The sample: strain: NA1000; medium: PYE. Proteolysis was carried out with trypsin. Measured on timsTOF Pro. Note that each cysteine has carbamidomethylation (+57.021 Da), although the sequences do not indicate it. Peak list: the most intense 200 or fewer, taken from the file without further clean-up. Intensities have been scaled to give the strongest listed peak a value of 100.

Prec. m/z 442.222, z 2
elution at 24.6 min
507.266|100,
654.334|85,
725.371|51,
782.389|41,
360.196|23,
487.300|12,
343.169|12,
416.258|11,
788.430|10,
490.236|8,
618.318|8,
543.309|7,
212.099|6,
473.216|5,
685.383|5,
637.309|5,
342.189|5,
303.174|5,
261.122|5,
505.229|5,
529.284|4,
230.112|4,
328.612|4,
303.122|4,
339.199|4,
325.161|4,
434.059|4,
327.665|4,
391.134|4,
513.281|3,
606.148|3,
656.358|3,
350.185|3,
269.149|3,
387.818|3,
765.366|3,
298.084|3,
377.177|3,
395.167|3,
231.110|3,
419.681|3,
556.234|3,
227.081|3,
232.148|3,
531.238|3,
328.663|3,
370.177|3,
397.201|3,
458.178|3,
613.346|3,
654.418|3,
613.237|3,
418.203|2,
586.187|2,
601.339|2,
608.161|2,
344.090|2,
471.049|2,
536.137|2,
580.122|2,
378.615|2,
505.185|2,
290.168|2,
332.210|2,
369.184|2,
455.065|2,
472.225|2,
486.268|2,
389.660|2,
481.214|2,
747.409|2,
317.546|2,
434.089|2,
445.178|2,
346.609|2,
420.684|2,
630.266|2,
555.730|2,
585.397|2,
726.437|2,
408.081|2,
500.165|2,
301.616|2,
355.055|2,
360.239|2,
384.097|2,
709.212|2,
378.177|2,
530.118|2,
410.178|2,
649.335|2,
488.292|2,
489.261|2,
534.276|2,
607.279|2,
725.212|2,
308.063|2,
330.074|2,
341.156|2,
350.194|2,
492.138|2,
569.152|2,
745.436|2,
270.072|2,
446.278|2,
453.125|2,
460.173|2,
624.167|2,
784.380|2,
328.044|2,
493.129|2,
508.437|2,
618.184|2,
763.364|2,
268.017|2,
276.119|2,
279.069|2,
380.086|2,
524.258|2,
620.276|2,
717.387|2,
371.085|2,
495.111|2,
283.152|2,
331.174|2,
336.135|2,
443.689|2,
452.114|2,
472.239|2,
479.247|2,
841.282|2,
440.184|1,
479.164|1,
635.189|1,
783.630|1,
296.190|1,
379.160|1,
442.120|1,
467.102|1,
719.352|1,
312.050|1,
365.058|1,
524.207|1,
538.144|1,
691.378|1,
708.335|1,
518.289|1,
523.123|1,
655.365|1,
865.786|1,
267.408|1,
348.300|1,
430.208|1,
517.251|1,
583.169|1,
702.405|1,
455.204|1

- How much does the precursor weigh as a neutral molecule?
  882.429 Da, calculated as (m/z − 1.00728) × 2.

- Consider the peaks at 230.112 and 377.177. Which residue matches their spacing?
  Observed difference: 147.065. Matching residue: phenylalanine (F). Residue mass: 147.068.

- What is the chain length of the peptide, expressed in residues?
  Residue count: 8.

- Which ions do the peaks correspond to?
  212.099 = b3-H2O, 230.112 = b3, 327.665 = y5(2+), 342.189 = y3-H2O, 343.169 = y3-NH3, 360.196 = y3, 377.177 = b4, 490.236 = y4-NH3, 507.266 = y4, 637.309 = y5-NH3, 654.334 = y5, 708.335 = y6-NH3, 725.371 = y6, 765.366 = y7-NH3, 782.389 = y7

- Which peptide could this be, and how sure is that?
  TGAFFQGR
Chance of being right: 0.99

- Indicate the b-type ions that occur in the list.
  b3 and b4.

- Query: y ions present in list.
  y3, y4, y5, y6 and y7.

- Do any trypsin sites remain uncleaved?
  Missed cleavages: none.